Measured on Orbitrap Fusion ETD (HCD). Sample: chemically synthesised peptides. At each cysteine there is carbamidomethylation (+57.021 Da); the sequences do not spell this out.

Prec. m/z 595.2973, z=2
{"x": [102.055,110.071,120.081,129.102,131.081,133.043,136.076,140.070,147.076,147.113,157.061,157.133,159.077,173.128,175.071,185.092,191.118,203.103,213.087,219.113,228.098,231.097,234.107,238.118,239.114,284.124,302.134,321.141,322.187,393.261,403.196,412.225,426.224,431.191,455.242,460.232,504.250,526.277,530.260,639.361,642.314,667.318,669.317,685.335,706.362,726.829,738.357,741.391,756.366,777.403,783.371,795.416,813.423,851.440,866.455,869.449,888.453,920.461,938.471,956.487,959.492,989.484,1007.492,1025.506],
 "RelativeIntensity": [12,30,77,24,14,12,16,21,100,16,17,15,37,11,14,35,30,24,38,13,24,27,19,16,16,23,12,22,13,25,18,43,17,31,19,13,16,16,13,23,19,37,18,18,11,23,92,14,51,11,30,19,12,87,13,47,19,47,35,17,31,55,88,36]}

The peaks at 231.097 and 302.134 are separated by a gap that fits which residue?
They sit 71.037 apart, and that matches alanine (A) (residue mass 71.037).

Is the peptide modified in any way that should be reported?
No.

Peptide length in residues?
The peptide is 12 residues long.

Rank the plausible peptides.
ETAFVHAISSAG
Match confidence: confident
Could also be: none

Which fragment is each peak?
147.076 = y2; 738.357 = b7-H2O; 851.440 = b8-H2O; 120.081 = imm(F); 756.366 = b7; 869.449 = b8; 213.087 = b2-H2O; 159.077 = int SA; 667.318 = b6-H2O; 1025.506 = b10-H2O; 938.471 = b9-H2O; 959.492 = y10; 431.191 = b4-H2O; 191.118 = int AF-CO; 110.071 = imm(H); 231.097 = b2; 203.103 = a2; 284.124 = b3-H2O; 321.141 = y4; 234.107 = y3; 888.453 = y9; 455.242 = int AFVH; 642.314 = y7; 685.335 = b6; 157.061 = int SS-H2O; 956.487 = b9; 426.224 = b8-H2O++; 175.071 = int SS; 131.081 = int SA-CO; 741.391 = y8; 219.113 = int AF; 322.187 = int HAI; 530.260 = b5-H2O; 102.055 = a1; 302.134 = b3

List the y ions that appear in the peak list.
y2, y3, y4, y7, y8, y9 and y10.

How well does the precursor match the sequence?
With a calculated m/z of 595.2960, the error comes to +2.1 ppm.

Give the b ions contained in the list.
b2, b3, b6, b7, b8 and b9.